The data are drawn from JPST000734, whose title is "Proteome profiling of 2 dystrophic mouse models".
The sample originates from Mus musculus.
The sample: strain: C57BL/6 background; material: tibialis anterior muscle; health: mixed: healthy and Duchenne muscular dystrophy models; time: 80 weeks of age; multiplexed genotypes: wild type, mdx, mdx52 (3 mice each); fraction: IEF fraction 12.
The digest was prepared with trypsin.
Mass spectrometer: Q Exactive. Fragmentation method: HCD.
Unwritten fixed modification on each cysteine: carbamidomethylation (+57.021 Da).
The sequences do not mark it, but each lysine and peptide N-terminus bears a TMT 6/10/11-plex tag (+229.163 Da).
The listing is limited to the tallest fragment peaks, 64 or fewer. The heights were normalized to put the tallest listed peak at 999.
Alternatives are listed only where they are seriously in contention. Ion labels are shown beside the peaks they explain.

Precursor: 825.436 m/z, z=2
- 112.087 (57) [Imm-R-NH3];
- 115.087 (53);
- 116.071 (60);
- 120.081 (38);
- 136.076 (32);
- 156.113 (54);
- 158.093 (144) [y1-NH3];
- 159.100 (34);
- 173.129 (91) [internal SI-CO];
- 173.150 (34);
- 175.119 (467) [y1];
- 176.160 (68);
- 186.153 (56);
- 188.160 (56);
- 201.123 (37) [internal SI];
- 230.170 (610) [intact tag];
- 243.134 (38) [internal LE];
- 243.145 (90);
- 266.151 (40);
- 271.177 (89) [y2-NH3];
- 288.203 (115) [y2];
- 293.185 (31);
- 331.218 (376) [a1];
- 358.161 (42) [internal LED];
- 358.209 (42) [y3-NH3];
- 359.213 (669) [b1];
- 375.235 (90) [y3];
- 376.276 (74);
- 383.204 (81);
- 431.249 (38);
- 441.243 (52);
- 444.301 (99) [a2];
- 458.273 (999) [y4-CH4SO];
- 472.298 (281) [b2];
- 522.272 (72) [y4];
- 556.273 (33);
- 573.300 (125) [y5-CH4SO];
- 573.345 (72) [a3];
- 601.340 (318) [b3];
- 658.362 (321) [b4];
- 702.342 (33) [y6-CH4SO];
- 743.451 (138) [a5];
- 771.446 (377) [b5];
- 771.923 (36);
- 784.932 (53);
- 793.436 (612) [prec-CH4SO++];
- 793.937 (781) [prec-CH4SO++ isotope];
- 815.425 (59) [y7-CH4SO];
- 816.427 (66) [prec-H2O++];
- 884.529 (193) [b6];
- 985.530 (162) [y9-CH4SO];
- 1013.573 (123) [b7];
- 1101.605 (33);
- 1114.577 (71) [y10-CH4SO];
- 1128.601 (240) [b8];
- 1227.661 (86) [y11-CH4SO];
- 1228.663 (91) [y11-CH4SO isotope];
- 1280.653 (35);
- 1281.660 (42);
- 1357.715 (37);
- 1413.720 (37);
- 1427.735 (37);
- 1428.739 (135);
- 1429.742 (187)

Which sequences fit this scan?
{"ELEGLLEDM(ox)SIR": "99%"}